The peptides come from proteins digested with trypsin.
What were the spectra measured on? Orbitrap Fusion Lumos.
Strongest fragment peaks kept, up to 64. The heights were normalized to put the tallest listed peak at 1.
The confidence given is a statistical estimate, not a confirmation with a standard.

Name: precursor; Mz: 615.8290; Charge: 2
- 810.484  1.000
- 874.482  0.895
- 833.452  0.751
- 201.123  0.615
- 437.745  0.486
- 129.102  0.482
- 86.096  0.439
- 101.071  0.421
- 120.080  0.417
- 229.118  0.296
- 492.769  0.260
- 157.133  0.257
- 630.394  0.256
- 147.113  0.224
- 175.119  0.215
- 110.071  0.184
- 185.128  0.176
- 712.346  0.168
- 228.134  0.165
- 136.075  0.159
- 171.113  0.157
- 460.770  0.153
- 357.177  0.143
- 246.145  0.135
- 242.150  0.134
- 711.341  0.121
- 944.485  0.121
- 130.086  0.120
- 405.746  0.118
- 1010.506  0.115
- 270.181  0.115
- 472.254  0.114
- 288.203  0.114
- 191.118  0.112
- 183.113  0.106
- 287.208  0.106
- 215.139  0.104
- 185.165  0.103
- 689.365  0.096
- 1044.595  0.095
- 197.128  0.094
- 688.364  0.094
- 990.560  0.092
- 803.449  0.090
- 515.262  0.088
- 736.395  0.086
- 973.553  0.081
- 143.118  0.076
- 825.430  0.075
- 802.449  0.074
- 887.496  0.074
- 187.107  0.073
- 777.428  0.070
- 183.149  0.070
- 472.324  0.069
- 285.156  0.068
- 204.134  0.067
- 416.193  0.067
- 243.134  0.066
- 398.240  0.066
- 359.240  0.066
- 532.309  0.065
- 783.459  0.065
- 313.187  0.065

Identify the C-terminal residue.
Arginine (R)

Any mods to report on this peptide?
Yes. To be listed: oxidation on M5.

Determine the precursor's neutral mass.
Neutral mass: 1229.643 Da; formula: (m/z − 1.00728) × 2.

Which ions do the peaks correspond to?
y1 (175.119); y3 (359.240); y4 (472.324); y6 (630.394); y7 (777.428); y8 (874.482); y8^2 (437.745); b2 (229.118); b3 (357.177); y8-64 (810.484); y8-64^2 (405.746); y9-18^2 (492.769); a2 (201.123); immonium L/I (86.096); immonium Q (101.071)

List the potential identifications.
- DLQPM[Oxidation]GTLLAR | high, 99%

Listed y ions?
y1, y3, y4, y6, y7 and y8.

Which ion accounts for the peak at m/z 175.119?
m/z: 175.119 | Ion: y1 | Description: the last residue (R), charge 1+

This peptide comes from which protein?
DUF6089 domain-containing protein (CTM58_07400, A0A2M8TVK3), residues 49 to 59; it is shared, with other genes numbering 13.